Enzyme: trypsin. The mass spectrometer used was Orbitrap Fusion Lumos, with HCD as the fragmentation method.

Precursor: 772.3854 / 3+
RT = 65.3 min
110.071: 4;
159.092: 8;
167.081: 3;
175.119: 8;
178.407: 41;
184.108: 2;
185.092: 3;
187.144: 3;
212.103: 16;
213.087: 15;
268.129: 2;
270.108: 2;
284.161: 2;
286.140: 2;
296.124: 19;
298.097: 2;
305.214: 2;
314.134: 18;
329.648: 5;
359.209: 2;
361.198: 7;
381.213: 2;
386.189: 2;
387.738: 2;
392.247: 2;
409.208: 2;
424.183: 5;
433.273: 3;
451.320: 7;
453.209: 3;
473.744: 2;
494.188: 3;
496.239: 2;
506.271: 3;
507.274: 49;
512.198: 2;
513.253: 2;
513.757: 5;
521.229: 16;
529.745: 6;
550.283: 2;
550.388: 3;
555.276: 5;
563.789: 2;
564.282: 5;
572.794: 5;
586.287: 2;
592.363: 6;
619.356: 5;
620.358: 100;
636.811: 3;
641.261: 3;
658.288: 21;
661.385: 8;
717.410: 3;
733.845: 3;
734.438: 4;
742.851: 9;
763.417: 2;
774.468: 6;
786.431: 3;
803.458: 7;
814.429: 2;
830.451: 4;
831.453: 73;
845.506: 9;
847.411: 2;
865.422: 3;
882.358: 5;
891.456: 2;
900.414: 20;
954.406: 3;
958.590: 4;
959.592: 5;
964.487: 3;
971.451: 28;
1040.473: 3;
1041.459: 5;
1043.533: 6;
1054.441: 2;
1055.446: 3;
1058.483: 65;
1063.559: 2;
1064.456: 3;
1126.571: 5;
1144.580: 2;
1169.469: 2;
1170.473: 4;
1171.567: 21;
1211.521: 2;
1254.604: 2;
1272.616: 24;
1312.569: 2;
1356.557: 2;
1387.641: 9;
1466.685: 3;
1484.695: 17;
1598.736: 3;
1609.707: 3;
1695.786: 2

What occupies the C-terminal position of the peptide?
R, arginine.

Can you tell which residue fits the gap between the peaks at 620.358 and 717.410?
Gap of 97.052 observed, consistent with residue mass 97.053 for proline (P).

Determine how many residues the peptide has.
The peptide is 17 residues long.

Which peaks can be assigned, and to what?
- y1, 175.119
- y2, 361.198
- y3, 521.229
- y4, 658.288
- y4(2+), 329.648
- y5(2+), 386.189
- y6, 900.414
- y7, 971.451
- y8, 1058.483
- y8(2+), 529.745
- y9, 1171.567
- y9(2+), 586.287
- y10, 1272.616
- y10(2+), 636.811
- y11, 1387.641
- y12, 1484.695
- y12(2+), 742.851
- y13, 1598.736
- y14, 1695.786
- b1, 392.247
- b2, 507.274
- b3, 620.358
- b4, 717.410
- b5, 831.453
- b7, 1043.533
- b8, 1144.580
- y4-17, 641.261
- y8-18, 1040.473
- y8-17, 1041.459
- y10-18, 1254.604
- y12-18, 1466.685
- y12-18(2+), 733.845
- b5-17, 814.429
- b8-18, 1126.571
- a3, 592.363
- a5, 803.458
- int PN-28, 184.108
- int PD-28, 185.092
- int PN, 212.103
- int PD, 213.087
- int PDT-18, 296.124
- int HC[Carbamidomethyl], 298.097
- int PDT, 314.134
- int PNPD, 424.183
- immonium H, 110.071
- immonium W, 159.092
- cleaved tag, 305.214

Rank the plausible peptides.
[TMTpro]-SDLPNPDTLSAELHC[Carbamidomethyl]WR
Assignment confidence: firm, 99%
Runners-up: none
Looks chimeric with: [TMTpro]-SEEIEITFSYWDGSGHR/3 at m/z 773.04, with y5 513.253, b4 763.417, y9 1064.456, y10 1211.521, y11 1312.569